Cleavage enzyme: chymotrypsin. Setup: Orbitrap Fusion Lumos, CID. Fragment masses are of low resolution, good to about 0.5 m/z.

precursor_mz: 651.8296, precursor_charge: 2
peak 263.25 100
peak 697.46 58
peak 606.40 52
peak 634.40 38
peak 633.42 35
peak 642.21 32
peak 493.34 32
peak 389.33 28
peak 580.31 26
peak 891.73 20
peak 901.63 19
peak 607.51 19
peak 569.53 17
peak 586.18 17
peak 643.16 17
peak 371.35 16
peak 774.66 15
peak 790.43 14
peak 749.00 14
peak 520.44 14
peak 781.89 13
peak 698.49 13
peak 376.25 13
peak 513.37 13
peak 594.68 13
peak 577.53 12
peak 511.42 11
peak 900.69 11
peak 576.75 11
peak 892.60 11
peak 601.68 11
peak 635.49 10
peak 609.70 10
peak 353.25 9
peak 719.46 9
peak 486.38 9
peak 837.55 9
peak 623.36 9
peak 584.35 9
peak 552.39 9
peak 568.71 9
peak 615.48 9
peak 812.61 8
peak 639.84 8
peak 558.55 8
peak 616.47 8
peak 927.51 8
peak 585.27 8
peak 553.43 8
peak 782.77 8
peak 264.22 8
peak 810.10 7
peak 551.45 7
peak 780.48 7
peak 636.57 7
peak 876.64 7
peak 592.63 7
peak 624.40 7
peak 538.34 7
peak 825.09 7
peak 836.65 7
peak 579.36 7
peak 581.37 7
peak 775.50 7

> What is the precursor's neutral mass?
Mass (neutral) 1301.645 Da, computed as (m/z − 1.00728) × 2.

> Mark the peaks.
- 263.25: y2 +PF
- 376.25: y3 +I
- 606.40: y5 +DD
- 719.46: y6 +I
- 790.43: y7 +A
- 513.37: b5
- 584.35: b6 +A
- 697.46: b7 +I
- 812.61: b8 +D
- 927.51: b9 +D
- 607.51: y5 isotope
- 698.49: b7 isotope

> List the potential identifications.
LQAAEAIDDIPF 0.99

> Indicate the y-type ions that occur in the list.
y2, y3, y5, y6 and y7.

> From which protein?
Protein disulfide-isomerase (P4HB, P07237), residues 173 to 184.

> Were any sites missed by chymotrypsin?
The chain stayed uncut after L1, which makes 1.